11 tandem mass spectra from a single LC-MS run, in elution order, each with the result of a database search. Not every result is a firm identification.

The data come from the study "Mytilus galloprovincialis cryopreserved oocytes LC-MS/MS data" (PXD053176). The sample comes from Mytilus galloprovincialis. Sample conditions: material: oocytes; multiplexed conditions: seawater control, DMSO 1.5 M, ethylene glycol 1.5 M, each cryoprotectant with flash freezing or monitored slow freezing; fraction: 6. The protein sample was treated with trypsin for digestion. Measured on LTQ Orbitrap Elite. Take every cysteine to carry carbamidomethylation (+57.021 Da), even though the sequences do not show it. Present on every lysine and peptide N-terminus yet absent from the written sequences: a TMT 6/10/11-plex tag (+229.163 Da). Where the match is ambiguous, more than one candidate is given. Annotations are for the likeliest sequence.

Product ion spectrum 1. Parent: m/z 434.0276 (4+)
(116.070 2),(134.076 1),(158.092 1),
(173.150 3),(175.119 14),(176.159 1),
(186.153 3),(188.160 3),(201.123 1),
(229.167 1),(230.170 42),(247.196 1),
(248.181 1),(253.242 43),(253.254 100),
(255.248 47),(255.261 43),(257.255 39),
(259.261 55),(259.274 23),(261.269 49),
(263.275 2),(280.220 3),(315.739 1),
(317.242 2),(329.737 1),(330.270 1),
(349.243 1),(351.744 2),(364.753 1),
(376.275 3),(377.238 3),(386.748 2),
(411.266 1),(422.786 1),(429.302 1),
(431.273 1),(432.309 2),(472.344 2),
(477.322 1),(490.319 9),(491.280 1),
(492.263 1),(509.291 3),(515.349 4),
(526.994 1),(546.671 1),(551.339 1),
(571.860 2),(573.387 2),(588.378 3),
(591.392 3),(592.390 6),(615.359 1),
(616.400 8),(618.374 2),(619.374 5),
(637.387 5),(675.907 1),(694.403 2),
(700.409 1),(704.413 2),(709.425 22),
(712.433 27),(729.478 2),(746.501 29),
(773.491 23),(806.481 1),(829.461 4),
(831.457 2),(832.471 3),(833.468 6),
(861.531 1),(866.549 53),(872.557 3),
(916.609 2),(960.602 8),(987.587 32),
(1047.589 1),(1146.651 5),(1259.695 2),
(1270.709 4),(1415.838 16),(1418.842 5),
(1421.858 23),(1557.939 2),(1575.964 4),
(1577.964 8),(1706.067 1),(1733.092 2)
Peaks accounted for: y1-NH3 at 158.092 | y1 at 175.119 | intact tag at 230.170 | b2++ at 329.737 | y4-H2O++ at 364.753 | y5++ at 431.273 | y2-NH3 at 515.349 | y3-NH3 at 616.400 | y4-NH3 at 729.478 | y4 at 746.501 | b3 at 773.491 | y5 at 861.531 | b4 at 872.557 | y6 at 960.602 | b5 at 987.587 | y8 at 1146.651 | parent at 1733.092
Sequence: KADVDITKR, 0.99
Formula: C68[13C]12H140N17[15N]3O21
Share of listed intensity explained: 20%
Bonds covered: 6 of 8
Protein match: Small ribosomal subunit protein uS13 (MGAL_10B015393, A0A8B6G0N3)
Organism: Mytilus galloprovincialis
Neutral mass: 1732.081 Da

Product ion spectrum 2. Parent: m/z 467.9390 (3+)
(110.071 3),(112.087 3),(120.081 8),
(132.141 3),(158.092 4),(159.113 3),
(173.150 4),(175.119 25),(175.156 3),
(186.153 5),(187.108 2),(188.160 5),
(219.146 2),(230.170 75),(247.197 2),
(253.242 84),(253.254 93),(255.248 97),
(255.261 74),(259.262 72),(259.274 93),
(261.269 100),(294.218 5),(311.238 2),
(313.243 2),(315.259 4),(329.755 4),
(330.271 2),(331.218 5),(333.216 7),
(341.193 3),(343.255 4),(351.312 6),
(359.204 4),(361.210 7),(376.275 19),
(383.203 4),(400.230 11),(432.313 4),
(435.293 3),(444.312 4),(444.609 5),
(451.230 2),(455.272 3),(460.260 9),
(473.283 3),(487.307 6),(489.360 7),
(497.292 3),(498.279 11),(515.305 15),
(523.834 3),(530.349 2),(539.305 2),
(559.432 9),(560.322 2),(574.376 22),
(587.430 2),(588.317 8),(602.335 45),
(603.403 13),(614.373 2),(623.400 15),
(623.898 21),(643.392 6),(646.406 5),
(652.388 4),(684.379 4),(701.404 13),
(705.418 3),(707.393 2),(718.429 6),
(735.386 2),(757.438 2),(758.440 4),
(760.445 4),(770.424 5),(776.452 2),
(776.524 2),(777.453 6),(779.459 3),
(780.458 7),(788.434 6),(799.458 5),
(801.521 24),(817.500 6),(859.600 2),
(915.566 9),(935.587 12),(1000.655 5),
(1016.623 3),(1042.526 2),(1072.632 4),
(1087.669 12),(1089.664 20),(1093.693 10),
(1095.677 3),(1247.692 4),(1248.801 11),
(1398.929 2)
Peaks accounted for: R-NH3 immonium at 112.087 | y1-NH3 at 158.092 | y1 at 175.119 | intact tag at 230.170 | a1 at 315.259 | y2 at 331.218 | b1 at 343.255 | b3 at 487.307 | y4-H2O at 497.292 | y4-NH3 at 498.279 | y4 at 515.305 | b4 at 602.335 | y5 at 614.373 | y6-NH3 at 684.379 | b5 at 701.404 | a6 at 760.445 | b6-H2O at 770.424 | b6 at 788.434 | y10-NH3 at 1042.526
Sequence: LSGDVSVPSRR, 0.90
Formula: C56[13C]4H105N18[15N]O19
Share of listed intensity explained: 18%
Bonds covered: 8 of 10
Protein match: Vitellogenin domain-containing protein (MGAL_10B076141, A0A8B6HLJ4)
Organism: Mytilus galloprovincialis
Neutral mass: 1400.795 Da

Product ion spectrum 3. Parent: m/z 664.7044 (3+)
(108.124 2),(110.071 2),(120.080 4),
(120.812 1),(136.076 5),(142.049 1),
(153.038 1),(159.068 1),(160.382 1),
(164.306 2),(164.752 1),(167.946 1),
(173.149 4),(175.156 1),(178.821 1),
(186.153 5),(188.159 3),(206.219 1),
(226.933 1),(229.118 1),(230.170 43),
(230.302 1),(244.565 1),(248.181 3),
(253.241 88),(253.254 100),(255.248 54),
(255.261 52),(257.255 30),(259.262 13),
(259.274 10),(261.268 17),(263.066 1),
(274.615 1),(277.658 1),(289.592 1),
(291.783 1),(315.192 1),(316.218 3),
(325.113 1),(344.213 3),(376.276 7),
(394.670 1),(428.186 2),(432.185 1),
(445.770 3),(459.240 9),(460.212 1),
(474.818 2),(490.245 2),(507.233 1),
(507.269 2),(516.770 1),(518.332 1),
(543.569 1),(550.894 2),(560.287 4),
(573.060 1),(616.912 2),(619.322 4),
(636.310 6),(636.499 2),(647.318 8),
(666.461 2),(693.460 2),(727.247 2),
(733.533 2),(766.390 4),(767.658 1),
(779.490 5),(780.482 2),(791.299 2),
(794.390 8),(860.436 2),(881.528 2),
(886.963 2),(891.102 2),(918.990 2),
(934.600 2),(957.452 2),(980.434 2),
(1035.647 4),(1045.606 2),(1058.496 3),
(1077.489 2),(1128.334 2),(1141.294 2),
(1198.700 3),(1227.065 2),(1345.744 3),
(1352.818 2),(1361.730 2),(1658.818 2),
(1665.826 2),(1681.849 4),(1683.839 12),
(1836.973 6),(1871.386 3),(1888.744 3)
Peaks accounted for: F immonium at 120.080 | Y immonium at 136.076 | intact tag at 230.170 | a1 at 316.218 | b1 at 344.213 | y1 at 376.276 | b2 at 459.240 | y5++ at 518.332 | b3 at 560.287 | a4 at 619.322 | b4 at 647.318 | y2 at 733.533 | a5 at 766.390 | b5 at 794.390 | y4 at 934.600 | b6 at 957.452 | y5 at 1035.647 | b7 at 1058.496
Sequence: NDTSFYTSNKK, 0.90
Formula: C80[13C]12H145N18[15N]3O27
Share of listed intensity explained: 19%
Bonds covered: 9 of 10
Neutral mass: 1991.091 Da

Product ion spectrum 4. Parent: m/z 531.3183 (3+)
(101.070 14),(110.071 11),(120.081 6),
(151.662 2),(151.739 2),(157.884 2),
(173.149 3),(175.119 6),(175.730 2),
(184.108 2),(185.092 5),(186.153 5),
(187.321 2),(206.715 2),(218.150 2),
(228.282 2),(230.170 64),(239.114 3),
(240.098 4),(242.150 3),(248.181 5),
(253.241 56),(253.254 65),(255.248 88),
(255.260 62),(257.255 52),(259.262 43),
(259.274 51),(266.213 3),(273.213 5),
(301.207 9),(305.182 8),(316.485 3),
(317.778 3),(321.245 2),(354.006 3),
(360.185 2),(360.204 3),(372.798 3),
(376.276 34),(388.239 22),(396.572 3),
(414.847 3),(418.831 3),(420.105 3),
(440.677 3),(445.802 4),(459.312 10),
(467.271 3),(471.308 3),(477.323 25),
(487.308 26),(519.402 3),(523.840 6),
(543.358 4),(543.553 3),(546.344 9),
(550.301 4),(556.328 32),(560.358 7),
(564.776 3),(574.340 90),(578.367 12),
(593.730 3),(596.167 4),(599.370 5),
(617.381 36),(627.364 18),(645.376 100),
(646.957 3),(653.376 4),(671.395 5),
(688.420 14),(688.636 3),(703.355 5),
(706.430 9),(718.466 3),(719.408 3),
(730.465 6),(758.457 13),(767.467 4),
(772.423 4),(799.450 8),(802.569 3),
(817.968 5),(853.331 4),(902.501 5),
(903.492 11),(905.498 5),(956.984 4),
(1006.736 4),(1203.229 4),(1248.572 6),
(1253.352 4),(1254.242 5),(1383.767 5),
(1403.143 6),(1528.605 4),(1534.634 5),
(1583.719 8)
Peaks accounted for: Q immonium at 101.070 | intact tag at 230.170 | a1 at 273.213 | b1 at 301.207 | y1 at 376.276 | b2 at 388.239 | a3 at 459.312 | y2 at 477.323 | b3 at 487.308 | a4 at 546.344 | b4-H2O at 556.328 | y3-H2O at 560.358 | b4 at 574.340 | y3 at 578.367 | a5 at 617.381 | b5-H2O at 627.364 | b5 at 645.376 | y4-H2O at 688.420 | y4 at 706.430 | a6 at 730.465 | b6 at 758.457
Sequence: ASVSAIQQTTK, 0.99
Formula: C63[13C]8H124N16[15N]2O22
Share of listed intensity explained: 44%
Bonds covered: 10 of 10
Protein match: phosphoenolpyruvate mutase (MGAL_10B037203, A0A8B6HP01)
Organism: Mytilus galloprovincialis
Neutral mass: 1590.933 Da

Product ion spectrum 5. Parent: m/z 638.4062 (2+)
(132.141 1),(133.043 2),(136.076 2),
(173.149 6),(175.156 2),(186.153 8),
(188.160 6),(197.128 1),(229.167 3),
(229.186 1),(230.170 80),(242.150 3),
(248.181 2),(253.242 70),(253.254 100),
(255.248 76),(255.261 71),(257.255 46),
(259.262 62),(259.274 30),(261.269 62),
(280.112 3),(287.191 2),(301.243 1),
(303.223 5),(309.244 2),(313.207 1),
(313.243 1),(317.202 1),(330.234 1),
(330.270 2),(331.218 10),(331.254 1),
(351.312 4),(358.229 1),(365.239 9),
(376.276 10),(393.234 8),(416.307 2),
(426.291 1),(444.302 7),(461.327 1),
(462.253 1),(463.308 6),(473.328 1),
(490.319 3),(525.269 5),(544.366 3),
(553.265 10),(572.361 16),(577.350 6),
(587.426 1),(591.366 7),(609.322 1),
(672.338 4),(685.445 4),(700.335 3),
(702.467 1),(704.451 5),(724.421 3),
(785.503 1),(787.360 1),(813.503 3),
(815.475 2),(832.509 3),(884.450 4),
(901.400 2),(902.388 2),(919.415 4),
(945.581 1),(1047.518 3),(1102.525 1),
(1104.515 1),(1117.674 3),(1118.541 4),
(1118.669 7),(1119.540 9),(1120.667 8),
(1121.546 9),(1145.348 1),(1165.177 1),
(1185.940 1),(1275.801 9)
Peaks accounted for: intact tag at 230.170 | a1 at 303.223 | b1 at 331.218 | y1 at 376.276 | a2 at 416.307 | b2-H2O at 426.291 | b2 at 444.302 | y2 at 463.308 | a3 at 544.366 | b3 at 572.361 | y3 at 591.366 | b4 at 685.445 | y4 at 704.451 | b5 at 813.503 | y5-NH3 at 815.475 | y5 at 832.509 | parent at 1275.801
Sequence: TLQIQSK, 0.90
Formula: C51[13C]8H104N12[15N]2O16
Share of listed intensity explained: 20%
Bonds covered: 6 of 6
Neutral mass: 1274.798 Da

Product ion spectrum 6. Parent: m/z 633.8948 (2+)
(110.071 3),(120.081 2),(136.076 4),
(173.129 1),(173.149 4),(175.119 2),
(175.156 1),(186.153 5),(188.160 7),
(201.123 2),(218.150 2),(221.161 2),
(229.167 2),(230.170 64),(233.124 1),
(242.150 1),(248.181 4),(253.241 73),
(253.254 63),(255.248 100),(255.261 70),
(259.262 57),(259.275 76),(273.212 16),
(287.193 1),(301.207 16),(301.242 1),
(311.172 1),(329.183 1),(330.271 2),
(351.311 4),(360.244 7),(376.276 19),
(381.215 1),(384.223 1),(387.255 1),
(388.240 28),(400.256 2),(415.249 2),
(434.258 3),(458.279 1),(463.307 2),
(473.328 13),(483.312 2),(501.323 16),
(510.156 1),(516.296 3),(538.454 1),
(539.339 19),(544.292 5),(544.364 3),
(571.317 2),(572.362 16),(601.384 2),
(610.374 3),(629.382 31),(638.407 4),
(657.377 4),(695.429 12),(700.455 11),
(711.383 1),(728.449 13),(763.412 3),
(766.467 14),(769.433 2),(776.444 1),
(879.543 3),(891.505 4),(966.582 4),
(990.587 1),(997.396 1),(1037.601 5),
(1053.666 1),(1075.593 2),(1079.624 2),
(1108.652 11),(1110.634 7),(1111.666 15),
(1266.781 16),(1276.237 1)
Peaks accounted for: Y immonium at 136.076 | intact tag at 230.170 | internal LAG at 242.150 | a1 at 273.212 | b1 at 301.207 | internal SLAG at 329.183 | a2 at 360.244 | y1 at 376.276 | b2 at 388.240 | a3 at 473.328 | b3-H2O at 483.312 | b3 at 501.323 | y2 at 539.339 | a4 at 544.364 | b4 at 572.362 | a5 at 601.384 | b5 at 629.382 | y3 at 638.407 | y4 at 695.429 | a6 at 700.455 | b6 at 728.449 | y5 at 766.467 | y6 at 879.543 | y7 at 966.582 | parent at 1266.781
Sequence: ASLAGVYK, 0.99
Formula: C53[13C]8H101N11[15N]2O15
Share of listed intensity explained: 37%
Bonds covered: 7 of 7
Protein match: Ubiquinone biosynthesis protein (MGAL_10B028288, A0A8B6CAT7)
Organism: Mytilus galloprovincialis
Neutral mass: 1265.775 Da

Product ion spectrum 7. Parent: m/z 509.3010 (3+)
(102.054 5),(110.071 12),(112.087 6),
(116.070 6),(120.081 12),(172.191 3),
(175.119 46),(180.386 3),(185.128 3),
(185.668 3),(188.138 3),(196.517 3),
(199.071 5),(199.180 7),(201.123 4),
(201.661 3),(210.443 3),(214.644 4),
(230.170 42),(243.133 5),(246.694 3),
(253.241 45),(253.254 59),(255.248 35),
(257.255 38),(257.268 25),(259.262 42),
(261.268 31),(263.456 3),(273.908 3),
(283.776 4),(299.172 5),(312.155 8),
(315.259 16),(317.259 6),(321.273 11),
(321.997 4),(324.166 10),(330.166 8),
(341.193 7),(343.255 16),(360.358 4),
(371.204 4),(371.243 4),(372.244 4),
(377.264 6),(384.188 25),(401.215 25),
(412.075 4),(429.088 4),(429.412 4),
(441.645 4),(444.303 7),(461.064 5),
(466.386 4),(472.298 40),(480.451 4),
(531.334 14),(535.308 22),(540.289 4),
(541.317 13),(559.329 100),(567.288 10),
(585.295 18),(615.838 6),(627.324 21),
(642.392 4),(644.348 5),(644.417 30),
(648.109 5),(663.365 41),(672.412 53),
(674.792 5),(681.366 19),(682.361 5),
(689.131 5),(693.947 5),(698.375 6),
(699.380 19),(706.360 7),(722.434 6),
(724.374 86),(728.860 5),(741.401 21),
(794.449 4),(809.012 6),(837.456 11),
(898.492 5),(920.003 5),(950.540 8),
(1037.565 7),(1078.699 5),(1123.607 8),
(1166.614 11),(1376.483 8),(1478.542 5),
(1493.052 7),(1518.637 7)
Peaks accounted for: E immonium at 102.054 | R-NH3 immonium at 112.087 | y1 at 175.119 | intact tag at 230.170 | internal ESL-H2O at 312.155 | a1 at 315.259 | internal ESL at 330.166 | internal PSR at 341.193 | b1 at 343.255 | y6++ at 371.204 | y3-NH3 at 384.188 | y3 at 401.215 | a2 at 444.303 | b2 at 472.298 | a3 at 531.334 | y4-NH3 at 540.289 | b3-H2O at 541.317 | b3 at 559.329 | internal PSRPE at 567.288 | y5-NH3 at 627.324 | y5 at 644.348 | a4 at 644.417 | b4 at 672.412 | y6-NH3 at 724.374 | y6 at 741.401 | y7-NH3 at 837.456 | y8-NH3 at 950.540 | y10-NH3 at 1166.614
Sequence: LESLLPSRPER, 0.99
Formula: C64[13C]4H117N18[15N]O20
Share of listed intensity explained: 48%
Bonds covered: 8 of 10
Protein match: DnaJ homolog subfamily A member 2 (MGAL_10B049415, A0A8B6CJG7)
Organism: Mytilus galloprovincialis
Neutral mass: 1524.881 Da

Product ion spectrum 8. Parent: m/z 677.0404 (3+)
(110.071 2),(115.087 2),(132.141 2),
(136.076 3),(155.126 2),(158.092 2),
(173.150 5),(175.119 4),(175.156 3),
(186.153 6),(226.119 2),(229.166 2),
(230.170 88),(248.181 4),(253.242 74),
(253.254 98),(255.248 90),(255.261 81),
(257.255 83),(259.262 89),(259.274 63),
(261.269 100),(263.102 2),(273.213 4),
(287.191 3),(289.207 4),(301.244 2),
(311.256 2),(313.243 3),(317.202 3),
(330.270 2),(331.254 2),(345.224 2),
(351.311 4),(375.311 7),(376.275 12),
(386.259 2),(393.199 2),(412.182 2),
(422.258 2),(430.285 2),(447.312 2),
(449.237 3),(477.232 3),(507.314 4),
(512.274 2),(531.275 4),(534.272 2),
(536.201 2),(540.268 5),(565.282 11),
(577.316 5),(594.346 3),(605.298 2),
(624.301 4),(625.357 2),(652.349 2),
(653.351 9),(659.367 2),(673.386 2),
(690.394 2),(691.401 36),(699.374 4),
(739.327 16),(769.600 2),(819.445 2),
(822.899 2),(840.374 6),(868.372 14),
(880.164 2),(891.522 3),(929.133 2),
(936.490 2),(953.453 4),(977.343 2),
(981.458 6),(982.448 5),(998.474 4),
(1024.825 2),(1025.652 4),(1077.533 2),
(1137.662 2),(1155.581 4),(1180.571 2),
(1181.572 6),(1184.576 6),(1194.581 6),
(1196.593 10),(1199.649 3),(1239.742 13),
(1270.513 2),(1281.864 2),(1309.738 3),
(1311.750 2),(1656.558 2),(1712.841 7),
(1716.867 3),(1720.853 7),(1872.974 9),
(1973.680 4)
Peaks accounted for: intact tag at 230.170 | a1 at 289.207 | b1 at 317.202 | y1 at 376.275 | a2 at 449.237 | b2 at 477.232 | y2 at 507.314 | y3-NH3 at 577.316 | y3 at 594.346 | b3 at 624.301 | y4-H2O at 673.386 | y4 at 691.401 | b4 at 739.327 | a5 at 840.374 | b5 at 868.372 | a6 at 953.453 | b6 at 981.458
Sequence: SCFDELKPSMK, 0.90
Formula: C81[13C]12H152N17[15N]3O25S2
Share of listed intensity explained: 18%
Bonds covered: 10 of 10
Neutral mass: 2028.099 Da

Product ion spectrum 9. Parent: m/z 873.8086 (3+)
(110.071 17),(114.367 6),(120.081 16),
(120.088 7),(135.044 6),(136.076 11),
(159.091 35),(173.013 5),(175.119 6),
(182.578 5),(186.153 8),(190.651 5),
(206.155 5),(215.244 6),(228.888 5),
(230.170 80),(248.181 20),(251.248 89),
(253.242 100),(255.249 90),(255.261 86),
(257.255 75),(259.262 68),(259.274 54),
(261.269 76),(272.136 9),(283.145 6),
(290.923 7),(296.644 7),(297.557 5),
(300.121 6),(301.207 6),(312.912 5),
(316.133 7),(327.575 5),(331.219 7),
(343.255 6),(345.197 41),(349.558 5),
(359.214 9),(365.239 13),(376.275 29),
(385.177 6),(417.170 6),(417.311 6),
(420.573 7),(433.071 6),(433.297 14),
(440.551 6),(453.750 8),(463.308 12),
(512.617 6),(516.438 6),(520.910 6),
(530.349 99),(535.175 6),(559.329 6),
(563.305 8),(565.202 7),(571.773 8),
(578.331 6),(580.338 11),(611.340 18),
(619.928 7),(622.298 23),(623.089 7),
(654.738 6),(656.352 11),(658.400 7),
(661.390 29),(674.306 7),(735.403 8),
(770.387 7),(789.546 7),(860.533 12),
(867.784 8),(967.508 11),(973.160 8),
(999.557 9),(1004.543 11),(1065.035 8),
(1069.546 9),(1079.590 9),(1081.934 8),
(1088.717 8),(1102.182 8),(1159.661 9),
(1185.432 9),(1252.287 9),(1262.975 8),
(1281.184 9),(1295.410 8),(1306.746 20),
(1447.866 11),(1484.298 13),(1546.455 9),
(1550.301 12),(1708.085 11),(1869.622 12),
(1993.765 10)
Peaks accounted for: F immonium at 120.081 | Y immonium at 136.076 | intact tag at 230.170 | a1 at 331.219 | b1 at 359.214 | y1 at 376.275 | y2 at 433.297 | y3 at 530.349 | b7++ at 580.338 | y4 at 661.390 | b9++ at 735.403 | b4 at 860.533 | b7 at 1159.661 | b8 at 1306.746
Sequence: ESGKEGIFYFENVMPGK, 0.99
Formula: C112[13C]12H190N23[15N]3O33S
Share of listed intensity explained: 21%
Bonds covered: 9 of 16
Neutral mass: 2618.404 Da

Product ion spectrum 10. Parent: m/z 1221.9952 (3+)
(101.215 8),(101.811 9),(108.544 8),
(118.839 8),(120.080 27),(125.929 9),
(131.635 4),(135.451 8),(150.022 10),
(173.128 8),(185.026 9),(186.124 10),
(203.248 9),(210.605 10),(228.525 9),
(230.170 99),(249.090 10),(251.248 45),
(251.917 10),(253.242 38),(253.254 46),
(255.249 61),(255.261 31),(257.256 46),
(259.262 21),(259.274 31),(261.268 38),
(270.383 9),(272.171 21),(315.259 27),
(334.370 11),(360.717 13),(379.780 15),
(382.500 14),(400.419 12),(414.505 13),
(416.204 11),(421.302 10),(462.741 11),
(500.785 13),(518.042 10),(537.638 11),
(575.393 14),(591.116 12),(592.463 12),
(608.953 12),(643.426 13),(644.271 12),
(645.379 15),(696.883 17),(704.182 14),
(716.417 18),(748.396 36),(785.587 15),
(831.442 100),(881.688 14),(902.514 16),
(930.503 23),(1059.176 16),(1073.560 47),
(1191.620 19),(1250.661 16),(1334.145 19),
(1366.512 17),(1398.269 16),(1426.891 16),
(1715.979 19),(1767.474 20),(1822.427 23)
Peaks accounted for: F immonium at 120.080 | intact tag at 230.170 | y2 at 272.171 | a1 at 315.259 | b5 at 645.379 | b6 at 716.417 | y6 at 748.396 | b7 at 831.442 | a8 at 902.514 | b8 at 930.503 | y9 at 1073.560 | b10 at 1191.620 | y13 at 1715.979
Sequence: LSGTGADVFNVNADTGSITLAKPLDFEVTPR, 0.90
Formula: C157[13C]8H265N39[15N]2O52
Share of listed intensity explained: 34%
Bonds covered: 9 of 30
Protein match: Cadherin domain-containing protein (MGAL_10B071601, A0A8B6GW69)
Organism: Mytilus galloprovincialis
Neutral mass: 3662.964 Da

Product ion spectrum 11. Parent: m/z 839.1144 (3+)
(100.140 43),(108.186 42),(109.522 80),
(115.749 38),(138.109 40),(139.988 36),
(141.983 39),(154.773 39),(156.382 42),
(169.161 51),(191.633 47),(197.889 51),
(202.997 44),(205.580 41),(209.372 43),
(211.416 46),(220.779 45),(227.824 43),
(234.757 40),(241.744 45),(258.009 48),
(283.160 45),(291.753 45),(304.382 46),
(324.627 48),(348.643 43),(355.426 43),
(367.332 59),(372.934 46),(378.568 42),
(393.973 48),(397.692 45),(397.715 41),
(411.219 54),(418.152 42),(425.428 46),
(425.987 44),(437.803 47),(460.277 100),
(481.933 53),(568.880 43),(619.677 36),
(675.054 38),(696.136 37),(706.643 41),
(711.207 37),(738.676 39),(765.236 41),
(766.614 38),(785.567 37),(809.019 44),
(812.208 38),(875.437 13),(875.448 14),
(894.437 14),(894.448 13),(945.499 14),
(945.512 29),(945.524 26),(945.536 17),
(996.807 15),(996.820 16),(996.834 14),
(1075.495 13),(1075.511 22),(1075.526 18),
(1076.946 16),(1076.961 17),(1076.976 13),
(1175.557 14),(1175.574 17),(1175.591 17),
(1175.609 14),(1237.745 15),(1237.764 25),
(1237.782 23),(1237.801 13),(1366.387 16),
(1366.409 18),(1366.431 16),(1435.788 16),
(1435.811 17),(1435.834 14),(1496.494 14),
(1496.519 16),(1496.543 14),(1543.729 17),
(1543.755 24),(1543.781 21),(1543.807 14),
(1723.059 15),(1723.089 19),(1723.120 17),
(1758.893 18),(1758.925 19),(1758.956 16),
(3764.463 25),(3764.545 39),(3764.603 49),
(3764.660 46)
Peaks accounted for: b2 at 460.277 | y8 at 875.437 | b7 at 945.524 | y10 at 1075.526
Sequence: VMVIGSEIPWVEACVLEAGAR, 0.60
Neutral mass: 2514.321 Da